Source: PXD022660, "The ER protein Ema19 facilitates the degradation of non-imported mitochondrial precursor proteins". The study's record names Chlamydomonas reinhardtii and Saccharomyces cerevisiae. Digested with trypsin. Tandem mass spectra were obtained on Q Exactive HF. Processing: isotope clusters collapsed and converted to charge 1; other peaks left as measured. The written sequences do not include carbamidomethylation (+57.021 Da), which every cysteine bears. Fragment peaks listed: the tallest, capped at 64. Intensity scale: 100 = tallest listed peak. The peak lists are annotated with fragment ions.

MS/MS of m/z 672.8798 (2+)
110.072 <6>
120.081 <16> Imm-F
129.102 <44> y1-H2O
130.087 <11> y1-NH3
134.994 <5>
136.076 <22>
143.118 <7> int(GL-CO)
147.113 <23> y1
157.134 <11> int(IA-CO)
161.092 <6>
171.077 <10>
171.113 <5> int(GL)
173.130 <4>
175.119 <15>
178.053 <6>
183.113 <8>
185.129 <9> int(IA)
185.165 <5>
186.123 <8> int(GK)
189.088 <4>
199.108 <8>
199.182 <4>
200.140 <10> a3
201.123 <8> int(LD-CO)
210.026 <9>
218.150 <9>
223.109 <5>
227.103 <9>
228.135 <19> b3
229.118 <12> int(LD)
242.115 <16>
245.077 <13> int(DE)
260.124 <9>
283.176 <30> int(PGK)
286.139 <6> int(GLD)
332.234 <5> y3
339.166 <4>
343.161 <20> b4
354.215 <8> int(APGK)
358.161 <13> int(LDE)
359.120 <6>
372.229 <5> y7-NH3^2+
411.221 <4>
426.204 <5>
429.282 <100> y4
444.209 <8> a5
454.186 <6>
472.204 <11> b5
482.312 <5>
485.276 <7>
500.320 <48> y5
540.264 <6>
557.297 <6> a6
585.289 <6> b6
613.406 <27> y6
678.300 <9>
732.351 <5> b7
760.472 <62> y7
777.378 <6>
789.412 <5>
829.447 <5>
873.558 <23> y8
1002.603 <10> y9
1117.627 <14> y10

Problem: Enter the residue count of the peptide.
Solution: Its length is 13 residues.

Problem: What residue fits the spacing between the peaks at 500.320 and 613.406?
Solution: The observed gap, 113.086, agrees with the residue mass of leucine or isoleucine (L/I), 113.084.

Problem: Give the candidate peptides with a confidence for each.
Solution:
1. GGLDELFIAPGKK, 0.99